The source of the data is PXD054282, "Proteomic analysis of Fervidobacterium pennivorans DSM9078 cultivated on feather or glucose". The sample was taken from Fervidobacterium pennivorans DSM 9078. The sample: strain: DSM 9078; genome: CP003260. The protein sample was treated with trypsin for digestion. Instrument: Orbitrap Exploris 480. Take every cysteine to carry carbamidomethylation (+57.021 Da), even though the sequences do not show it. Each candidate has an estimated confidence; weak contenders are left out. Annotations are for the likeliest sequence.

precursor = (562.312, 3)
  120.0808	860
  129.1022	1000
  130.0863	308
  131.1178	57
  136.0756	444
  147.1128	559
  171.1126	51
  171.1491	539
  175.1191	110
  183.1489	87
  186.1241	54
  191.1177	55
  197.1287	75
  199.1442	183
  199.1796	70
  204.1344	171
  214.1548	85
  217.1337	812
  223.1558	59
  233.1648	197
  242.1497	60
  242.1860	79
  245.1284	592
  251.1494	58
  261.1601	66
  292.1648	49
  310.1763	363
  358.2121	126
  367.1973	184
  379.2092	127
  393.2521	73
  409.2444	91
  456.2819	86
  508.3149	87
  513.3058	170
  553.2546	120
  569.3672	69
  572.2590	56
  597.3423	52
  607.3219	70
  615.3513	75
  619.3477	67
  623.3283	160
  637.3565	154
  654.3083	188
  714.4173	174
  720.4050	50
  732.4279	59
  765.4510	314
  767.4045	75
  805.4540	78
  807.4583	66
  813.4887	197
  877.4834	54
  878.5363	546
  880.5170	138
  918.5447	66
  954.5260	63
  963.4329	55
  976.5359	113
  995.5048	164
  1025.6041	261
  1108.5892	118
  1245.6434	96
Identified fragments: 147.1128 (y1 +K); 204.1344 (y2 +G); 367.1973 (y3 +Y); 654.3083 (y6 +TGE); 995.5048 (y9 +DLL); 1108.5892 (y10 +I); 1245.6434 (y11 +H); 623.3283 (y11 2+); 199.1442 (b2 +VV); 805.4540 (b7); 918.5447 (b8 +L); 129.1022 (y1-H2O); 130.0863 (y1-NH3); 186.1241 (y2-H2O); 171.1491 (a2); 379.2092 (int. LQH); 136.0756 (Y immonium)
ID: VVLQHIDLLTGEYGK [very high, 99%]
Modified residues: none
Molecular formula: C77H125N19O23
Theoretical neutral mass: 1683.9196 Da
Matched intensity: 38%
Bonds covered: 10 of 14
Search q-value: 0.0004
From protein: tRNA-dihydrouridine synthase (Ferpe_0166, H9U9X4)
Residues: 241-255
Taxon: Fervidobacterium pennivorans
Order not fixed by the main ion series: L3-Q4, T10-E12